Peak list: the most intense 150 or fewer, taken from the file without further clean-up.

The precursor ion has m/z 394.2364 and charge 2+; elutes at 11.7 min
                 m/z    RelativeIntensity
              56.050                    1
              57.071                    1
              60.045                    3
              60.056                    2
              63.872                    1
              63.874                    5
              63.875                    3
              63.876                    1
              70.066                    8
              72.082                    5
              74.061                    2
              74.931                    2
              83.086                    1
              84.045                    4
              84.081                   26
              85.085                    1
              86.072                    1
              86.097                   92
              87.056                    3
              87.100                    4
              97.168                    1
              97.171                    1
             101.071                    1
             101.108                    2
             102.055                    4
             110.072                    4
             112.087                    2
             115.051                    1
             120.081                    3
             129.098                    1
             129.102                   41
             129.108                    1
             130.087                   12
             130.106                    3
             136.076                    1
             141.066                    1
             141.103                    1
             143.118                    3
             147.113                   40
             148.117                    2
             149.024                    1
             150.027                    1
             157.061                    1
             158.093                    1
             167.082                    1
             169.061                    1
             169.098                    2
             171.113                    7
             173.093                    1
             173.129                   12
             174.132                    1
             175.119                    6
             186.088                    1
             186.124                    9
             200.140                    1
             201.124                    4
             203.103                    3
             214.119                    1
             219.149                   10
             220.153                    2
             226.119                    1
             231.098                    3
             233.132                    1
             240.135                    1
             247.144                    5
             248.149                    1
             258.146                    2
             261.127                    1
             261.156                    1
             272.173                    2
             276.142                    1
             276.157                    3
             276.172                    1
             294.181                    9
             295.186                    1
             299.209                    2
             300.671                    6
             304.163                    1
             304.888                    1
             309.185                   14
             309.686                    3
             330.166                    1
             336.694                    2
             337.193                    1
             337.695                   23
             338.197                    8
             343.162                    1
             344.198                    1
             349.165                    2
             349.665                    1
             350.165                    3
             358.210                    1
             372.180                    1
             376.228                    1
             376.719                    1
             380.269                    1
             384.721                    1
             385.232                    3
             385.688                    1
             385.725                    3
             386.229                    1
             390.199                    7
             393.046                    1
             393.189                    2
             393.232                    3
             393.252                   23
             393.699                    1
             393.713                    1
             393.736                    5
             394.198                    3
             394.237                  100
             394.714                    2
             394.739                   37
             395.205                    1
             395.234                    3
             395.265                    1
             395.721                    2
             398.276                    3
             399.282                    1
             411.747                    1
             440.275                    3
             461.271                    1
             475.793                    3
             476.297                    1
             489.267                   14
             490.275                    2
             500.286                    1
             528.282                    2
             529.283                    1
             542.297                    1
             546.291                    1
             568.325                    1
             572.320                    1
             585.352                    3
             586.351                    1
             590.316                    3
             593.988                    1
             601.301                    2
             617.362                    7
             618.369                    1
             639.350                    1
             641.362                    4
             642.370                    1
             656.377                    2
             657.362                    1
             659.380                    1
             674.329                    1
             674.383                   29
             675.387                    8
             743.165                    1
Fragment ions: y1 +K at 147.113 | y2 +E at 276.157 | y3 +N at 390.199 | y4 +V at 489.267 | y5 +K at 617.362 | y5++ at 309.185 | y6 +G at 674.383 | y6++ at 337.695 | b2 +LG at 171.113 | b3 +K at 299.209 | b4 +V at 398.276 | b6 +NE at 641.362 | y1-H2O at 129.102 | y1-NH3 at 130.087 | y2-H2O at 258.146 | y5-NH3++ at 300.671 | y6-H2O at 656.377 | y6-NH3 at 657.362 | b4-H2O at 380.269 | a2 at 143.118 | parent-H2O++ at 385.232 | parent-NH3++ at 385.725 | parent++ at 394.237 | int(GK) at 186.124 | int(VN) at 214.119 | int(VNE) at 343.162 | imm V at 72.082 | imm E-H2O at 84.045 | imm K-NH3 at 84.081 | imm L/I at 86.097 | imm N at 87.056 | imm K at 101.108 | imm E at 102.055 | imm K-NH3 iso1 at 85.085 | imm L/I iso1 at 87.100 | y1-H2O iso1 at 130.106 | y1 iso1 at 148.117 | y5++ iso1 at 309.686 | y6++ iso1 at 338.197 | parent-NH3++ iso1 at 386.229 | parent++ iso1 at 394.739 | b4 iso1 at 399.282 | y4 iso1 at 490.275 | y5 iso1 at 618.369 | b6 iso1 at 642.370 | y6 iso1 at 675.387
Best hit: LGKVNEK (confidence 99%)
Modified residues: none | Error: -2.2 ppm | Matched intensity: 71% | Cleavages seen: 6 of 6 | Source protein: Coatomer subunit beta' (beta'COP, O62621) | Protein's organism: Drosophila melanogaster | Observed mass: 786.458 Da | Order taken from the database: none

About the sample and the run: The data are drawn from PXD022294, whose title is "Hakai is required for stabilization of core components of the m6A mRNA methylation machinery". Source species: Drosophila melanogaster. Sample details: strain: S2R+; material: cells; genotype: control knockdown (lacZ dsRNA). The protease used was trypsin. Spectra were acquired by HCD fragmentation; the instrument was Q Exactive Plus.